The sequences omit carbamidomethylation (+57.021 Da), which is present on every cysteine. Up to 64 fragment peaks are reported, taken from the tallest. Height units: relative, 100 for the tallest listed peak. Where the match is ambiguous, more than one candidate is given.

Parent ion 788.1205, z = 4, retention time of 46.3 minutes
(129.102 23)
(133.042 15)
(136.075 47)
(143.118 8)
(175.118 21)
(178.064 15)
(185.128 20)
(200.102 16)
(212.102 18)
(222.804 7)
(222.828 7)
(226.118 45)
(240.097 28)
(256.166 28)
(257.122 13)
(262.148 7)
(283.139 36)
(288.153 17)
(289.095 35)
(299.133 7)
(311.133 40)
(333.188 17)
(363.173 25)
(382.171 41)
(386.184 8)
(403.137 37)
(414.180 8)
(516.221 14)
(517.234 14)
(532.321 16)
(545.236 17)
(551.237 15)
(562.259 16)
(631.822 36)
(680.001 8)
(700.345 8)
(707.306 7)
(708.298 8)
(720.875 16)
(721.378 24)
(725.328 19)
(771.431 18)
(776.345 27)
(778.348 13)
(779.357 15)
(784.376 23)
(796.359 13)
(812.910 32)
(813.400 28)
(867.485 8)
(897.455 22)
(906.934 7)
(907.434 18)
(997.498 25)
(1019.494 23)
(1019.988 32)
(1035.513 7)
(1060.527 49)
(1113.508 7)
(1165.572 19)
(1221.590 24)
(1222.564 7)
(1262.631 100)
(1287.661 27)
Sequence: QQAAYYAQTSPQGMPQHPPAPQGFANHAR
Match probability: 90%
Modified residues: none
Molecular formula: C138H201N43O41S
Error: -5.0 ppm
Share of listed intensity explained: 53%
Backbone bonds with an ion: 13 of 28
Protein match: Far upstream element-binding protein 1 (Fubp1, Q91WJ8)
Position in protein: 617-645
Organism: Mus musculus
Residues whose order the peaks leave open: A3-Y5, T9-S10, P11-Q12, G13-M14, P15-Q16, P19-A20, P21-A28
Marked peaks: 175.118 y1, 997.498 y9, 1165.572 y11, 1262.631 y12, 631.822 y12(2+), 700.345 y13(2+), 812.910 y15(2+), 906.934 y17(2+), 1019.494 y19(2+), 680.001 y19(3+), 1113.508 y21(2+), 257.122 b2, 562.259 b5, 725.328 b6, 796.359 b7, 240.097 b2-NH3, 311.133 b3-NH3, 382.171 b4-NH3, 545.236 b5-NH3, 707.306 b6-H2O, 708.298 b6-NH3, 778.348 b7-H2O, 200.102 internal QA, 226.118 internal PQ, 283.139 internal PQG, 363.173 internal PQH, 414.180 internal PQGM, 136.075 Y immonium, 1019.988 y19(2+) iso1
Probable second peptide in the scan: CQNIYLTTGYAGSK/2 at m/z 788.37, with 289.095 b2, 403.137 b3, 516.221 b4, 784.376 y8, 1060.527 y10

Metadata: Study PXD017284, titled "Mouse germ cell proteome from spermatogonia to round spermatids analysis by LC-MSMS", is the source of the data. The sample originates from Mus musculus. Sample details: material: male germ cells; fraction: fraction 4. Digestion was done with trypsin. Run on Q Exactive HF, fragmented with HCD.